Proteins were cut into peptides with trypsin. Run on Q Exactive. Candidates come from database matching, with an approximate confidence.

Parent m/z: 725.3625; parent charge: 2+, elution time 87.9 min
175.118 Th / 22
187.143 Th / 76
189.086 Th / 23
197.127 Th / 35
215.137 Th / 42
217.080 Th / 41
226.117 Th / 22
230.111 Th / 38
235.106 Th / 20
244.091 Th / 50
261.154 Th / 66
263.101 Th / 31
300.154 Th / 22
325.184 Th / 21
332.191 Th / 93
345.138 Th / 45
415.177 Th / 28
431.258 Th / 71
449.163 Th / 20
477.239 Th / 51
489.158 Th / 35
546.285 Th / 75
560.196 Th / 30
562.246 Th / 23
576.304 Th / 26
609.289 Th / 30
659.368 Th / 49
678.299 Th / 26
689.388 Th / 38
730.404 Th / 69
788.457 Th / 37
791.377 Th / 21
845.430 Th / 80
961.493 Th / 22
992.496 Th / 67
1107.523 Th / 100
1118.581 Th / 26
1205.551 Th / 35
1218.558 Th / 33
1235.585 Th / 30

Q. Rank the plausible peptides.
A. LTQDFDALDVANK, 99%

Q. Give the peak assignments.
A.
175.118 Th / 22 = ?
187.143 Th / 76 = a2
189.086 Th / 23 = ?
197.127 Th / 35 = b2-18
215.137 Th / 42 = b2
217.080 Th / 41 = ?
226.117 Th / 22 = ?
230.111 Th / 38 = internal-TQ
235.106 Th / 20 = internal-DF-28
244.091 Th / 50 = internal-QD
261.154 Th / 66 = y2
263.101 Th / 31 = internal-DF
300.154 Th / 22 = internal-DAL
325.184 Th / 21 = b3-18
332.191 Th / 93 = y3
345.138 Th / 45 = internal-TQD
415.177 Th / 28 = internal-DALD
431.258 Th / 71 = y4
449.163 Th / 20 = internal-DFDA
477.239 Th / 51 = ?
489.158 Th / 35 = ?
546.285 Th / 75 = y5
560.196 Th / 30 = ?
562.246 Th / 23 = ?
576.304 Th / 26 = ?
609.289 Th / 30 = y11-18^2
659.368 Th / 49 = y6
678.299 Th / 26 = ?
689.388 Th / 38 = ?
730.404 Th / 69 = y7
788.457 Th / 37 = ?
791.377 Th / 21 = ?
845.430 Th / 80 = y8
961.493 Th / 22 = ?
992.496 Th / 67 = y9
1107.523 Th / 100 = y10
1118.581 Th / 26 = ?
1205.551 Th / 35 = ?
1218.558 Th / 33 = y11-17
1235.585 Th / 30 = y11

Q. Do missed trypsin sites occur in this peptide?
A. No.

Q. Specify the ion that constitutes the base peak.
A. The peak at m/z 1107.523 comes from y10, that is, the last 10 residues (DFDALDVANK), charge 1+.

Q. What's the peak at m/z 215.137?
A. At m/z 215.137 the ion is b2, which denotes the first 2 residues (LT), charge 1+.